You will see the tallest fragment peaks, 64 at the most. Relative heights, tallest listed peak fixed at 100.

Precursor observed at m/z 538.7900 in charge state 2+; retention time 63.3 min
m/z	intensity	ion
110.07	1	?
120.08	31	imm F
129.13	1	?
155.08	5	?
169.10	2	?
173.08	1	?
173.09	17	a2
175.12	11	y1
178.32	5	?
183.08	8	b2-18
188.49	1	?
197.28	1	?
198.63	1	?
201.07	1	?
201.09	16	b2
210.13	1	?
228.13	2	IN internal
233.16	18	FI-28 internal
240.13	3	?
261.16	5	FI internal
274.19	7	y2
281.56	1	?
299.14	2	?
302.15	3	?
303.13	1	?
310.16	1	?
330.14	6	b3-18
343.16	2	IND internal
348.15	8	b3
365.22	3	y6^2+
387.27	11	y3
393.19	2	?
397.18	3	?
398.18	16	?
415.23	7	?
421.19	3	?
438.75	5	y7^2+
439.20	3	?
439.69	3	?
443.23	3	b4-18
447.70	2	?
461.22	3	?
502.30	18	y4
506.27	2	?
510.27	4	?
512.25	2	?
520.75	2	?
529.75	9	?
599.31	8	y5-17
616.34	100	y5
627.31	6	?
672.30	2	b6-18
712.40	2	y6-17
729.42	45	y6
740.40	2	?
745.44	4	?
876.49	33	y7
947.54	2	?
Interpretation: EAFINDLVR
Estimated confidence: 0.99
Modifications: none
Chemical formula: C48H77N13O15
Monoisotopic mass: 1075.5662 Da
Share of listed intensity explained: 77%
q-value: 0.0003
Neutral mass: 1075.565 Da
Residues whose order the peaks leave open: E1-A2

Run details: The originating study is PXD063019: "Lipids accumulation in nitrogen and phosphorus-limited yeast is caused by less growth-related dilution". Species in the dataset: Yarrowia lipolytica and Rhodotorula toruloides. Recorded for this sample: strain: IFO0880; material: cells; method: label-free data-dependent acquisition, Orbitrap Fusion Lumos. Digestion: trypsin. The technique used to fragment the peptides was HCD.